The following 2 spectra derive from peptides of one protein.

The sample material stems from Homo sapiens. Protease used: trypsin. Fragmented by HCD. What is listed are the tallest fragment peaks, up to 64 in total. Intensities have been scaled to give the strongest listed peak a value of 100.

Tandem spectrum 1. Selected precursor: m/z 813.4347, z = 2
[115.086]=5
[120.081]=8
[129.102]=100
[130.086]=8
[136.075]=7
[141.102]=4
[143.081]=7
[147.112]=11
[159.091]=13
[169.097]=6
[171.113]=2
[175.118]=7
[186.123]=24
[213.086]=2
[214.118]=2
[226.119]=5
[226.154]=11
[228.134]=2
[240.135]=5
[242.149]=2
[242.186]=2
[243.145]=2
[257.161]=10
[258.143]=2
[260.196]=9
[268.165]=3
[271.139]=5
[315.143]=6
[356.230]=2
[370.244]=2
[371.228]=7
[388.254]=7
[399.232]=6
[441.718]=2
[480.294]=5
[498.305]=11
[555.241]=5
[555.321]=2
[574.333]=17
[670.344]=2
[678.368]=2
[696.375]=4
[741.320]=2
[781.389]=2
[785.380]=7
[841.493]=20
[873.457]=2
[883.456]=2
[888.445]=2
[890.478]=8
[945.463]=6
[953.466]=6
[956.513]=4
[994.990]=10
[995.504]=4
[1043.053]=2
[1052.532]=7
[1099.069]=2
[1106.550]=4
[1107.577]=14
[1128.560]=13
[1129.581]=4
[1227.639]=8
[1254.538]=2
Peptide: AAAGKVGDDPAVWQLK
Certainty: 0.99
Annotation: 147.112 = y1 | 260.196 = y2 | 388.254 = y3 | 574.333 = y4 | 841.493 = y7 | 956.513 = y8 | 1128.560 = y10 | 1227.639 = y11 | 678.368 = y12++ | 143.081 = b2 | 214.118 = b3 | 271.139 = b4 | 399.232 = b5 | 498.305 = b6 | 555.321 = b7 | 670.344 = b8 | 785.380 = b9 | 441.718 = b10++ | 953.466 = b11 | 1052.532 = b12 | 129.102 = y1-H2O | 130.086 = y1-NH3 | 242.186 = y2-H2O | 370.244 = y3-H2O | 371.228 = y3-NH3 | 480.294 = b6-H2O | 115.086 = a2 | 186.123 = a3 | 243.145 = a4 | 141.102 = int PA-CO | 169.097 = int PA | 171.113 = int AV | 213.086 = int DP | 242.149 = int QL | 257.161 = int AGK | 268.165 = int PAV | 315.143 = int WQ | 356.230 = int AGKV | 159.091 = immonium W

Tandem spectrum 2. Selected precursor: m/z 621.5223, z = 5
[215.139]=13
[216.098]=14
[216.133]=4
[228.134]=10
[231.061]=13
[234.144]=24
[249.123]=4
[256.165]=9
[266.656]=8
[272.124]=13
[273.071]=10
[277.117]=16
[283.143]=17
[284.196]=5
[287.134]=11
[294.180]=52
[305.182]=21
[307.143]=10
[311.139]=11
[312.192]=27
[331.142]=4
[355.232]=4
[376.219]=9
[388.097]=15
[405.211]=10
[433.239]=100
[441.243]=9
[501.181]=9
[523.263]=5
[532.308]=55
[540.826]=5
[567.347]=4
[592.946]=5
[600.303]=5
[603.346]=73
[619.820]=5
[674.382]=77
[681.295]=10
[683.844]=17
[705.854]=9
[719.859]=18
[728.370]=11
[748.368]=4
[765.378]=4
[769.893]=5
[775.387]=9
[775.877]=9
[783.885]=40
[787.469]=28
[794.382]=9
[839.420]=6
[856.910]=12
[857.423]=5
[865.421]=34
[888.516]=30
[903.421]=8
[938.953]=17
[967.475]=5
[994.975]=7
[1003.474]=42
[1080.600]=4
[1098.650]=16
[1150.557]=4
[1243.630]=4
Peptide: AEASQLGHKVSQMAQYFEPLTLAAVGAASK
Certainty: 0.99
Annotation: 234.144 = y2 | 305.182 = y3 | 376.219 = y4 | 433.239 = y5 | 532.308 = y6 | 266.656 = y6++ | 603.346 = y7 | 674.382 = y8 | 787.469 = y9 | 888.516 = y10 | 1098.650 = y12 | 272.124 = b3 | 600.303 = b6 | 794.382 = b8 | 719.859 = b14++ | 783.885 = b15++ | 865.421 = b16++ | 938.953 = b17++ | 1003.474 = b18++ | 216.133 = y2-H2O | 540.826 = y12-H2O++ | 856.910 = b16-NH3++ | 1150.557 = b21-NH3++ | 215.139 = int LT | 216.098 = int SQ | 228.134 = int AVG | 249.123 = int FE-CO | 256.165 = int LAA | 277.117 = int FE | 283.143 = int YF-CO | 287.134 = int ASQ | 294.180 = int PLT-H2O | 311.139 = int YF | 312.192 = int PLT | 331.142 = int QMA | 355.232 = int LAAV | 567.347 = int PLTLAA

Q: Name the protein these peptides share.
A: Talin-1 (TLN1, Q9Y490).